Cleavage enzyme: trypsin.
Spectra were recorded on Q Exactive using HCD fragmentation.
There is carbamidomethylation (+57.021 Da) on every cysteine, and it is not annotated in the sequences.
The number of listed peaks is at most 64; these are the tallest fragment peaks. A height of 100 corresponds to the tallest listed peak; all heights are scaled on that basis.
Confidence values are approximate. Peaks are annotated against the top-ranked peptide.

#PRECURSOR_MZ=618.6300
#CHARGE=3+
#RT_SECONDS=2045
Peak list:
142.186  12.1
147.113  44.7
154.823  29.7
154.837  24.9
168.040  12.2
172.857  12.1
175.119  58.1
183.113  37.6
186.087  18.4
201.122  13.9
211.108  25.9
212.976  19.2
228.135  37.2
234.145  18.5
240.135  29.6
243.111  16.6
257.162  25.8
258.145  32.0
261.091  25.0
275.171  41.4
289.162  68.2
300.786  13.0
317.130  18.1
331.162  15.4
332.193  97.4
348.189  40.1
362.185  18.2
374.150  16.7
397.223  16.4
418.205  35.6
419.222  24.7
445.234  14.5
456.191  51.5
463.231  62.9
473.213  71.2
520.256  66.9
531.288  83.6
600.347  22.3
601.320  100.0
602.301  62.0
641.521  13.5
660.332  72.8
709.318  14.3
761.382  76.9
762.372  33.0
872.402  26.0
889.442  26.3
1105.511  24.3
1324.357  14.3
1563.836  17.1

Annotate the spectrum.
175.119 -> y1; 289.162 -> y2; 418.205 -> y3; 531.288 -> y4; 660.332 -> y5; 761.382 -> y6; 889.442 -> y7; 1105.511 -> y9; 228.135 -> b2; 872.402 -> y7-17; 211.108 -> b2-17

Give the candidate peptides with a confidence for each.
LNQQHQTDQTELENR, confident, 99%